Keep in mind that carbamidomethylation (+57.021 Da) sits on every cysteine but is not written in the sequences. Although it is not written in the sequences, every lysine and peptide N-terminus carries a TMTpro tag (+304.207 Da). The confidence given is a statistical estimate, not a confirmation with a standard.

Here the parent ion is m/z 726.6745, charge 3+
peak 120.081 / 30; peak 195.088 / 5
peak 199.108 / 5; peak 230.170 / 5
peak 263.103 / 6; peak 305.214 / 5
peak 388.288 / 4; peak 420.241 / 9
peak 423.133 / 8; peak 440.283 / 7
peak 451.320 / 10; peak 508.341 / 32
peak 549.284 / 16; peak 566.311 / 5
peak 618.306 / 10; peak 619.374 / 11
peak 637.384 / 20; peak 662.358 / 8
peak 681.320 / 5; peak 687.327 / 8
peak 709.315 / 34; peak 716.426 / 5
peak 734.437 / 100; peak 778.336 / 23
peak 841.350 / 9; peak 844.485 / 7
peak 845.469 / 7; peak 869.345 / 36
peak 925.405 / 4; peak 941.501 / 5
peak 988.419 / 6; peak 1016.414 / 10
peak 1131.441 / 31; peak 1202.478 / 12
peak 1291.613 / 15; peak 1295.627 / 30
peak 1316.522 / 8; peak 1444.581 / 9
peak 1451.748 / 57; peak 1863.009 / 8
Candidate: DECCFDANQPEGK
Chance of being right: 99%
PTMs: only the fixed ones
Formula: C78[13C]14H142N20[15N]4O32S2
Precursor mass error: +0.1 ppm
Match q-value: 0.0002
From protein: Disintegrin and metalloproteinase domain-containing protein 10 (Adam10, Q10743)
Protein positions: 482-494
Taxon: Rattus norvegicus
Precursor neutral mass: 2177.002 Da
Order not fixed by the main ion series: none
Fragment matches:
451.320 y1
508.341 y2
637.384 y3
734.437 y4
420.241 b1
549.284 b2
709.315 b3
869.345 b4
1016.414 b5
1131.441 b6
1202.478 b7
1316.522 b8
1444.581 b9
619.374 y3-H2O
716.426 y4-H2O
844.485 y5-H2O
845.469 y5-NH3
681.320 a3
841.350 a4
988.419 a5
263.103 int FD
423.133 int CFD
120.081 immonium F
305.214 tag ion

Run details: Taxon: Rattus norvegicus. Proteolytic enzyme: trypsin. Recorded on Q Exactive HF.